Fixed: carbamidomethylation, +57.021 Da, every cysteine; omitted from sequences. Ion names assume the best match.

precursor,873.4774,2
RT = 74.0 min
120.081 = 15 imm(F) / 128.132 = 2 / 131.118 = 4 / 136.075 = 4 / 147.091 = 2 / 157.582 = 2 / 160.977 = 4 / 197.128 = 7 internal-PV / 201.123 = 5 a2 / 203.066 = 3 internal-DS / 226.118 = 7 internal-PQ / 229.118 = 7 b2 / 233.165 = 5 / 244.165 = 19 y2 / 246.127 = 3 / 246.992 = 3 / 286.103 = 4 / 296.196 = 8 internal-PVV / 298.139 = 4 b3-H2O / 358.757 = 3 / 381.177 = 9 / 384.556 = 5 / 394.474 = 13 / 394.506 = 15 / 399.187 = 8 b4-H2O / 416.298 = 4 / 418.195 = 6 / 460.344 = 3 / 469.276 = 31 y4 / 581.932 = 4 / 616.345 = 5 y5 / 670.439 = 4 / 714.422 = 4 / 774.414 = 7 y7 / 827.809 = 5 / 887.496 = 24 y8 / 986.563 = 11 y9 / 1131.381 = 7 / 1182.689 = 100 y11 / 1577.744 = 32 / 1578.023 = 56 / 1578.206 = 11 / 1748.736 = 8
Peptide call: LDSTFPVVLSAFPQPK (99%)
Molecular formula: C83H128N18O23
Explained intensity: 54%
Bonds covered: 8 of 15
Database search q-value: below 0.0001
Measured neutral mass: 1744.940 Da

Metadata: Derived from Schistosoma mansoni. Experimental condition: material: esophageal fragment of adult worm; time: adult, 45 days after mouse infection. Proteins were digested with trypsin. The mass spectrometer was Q Exactive HF.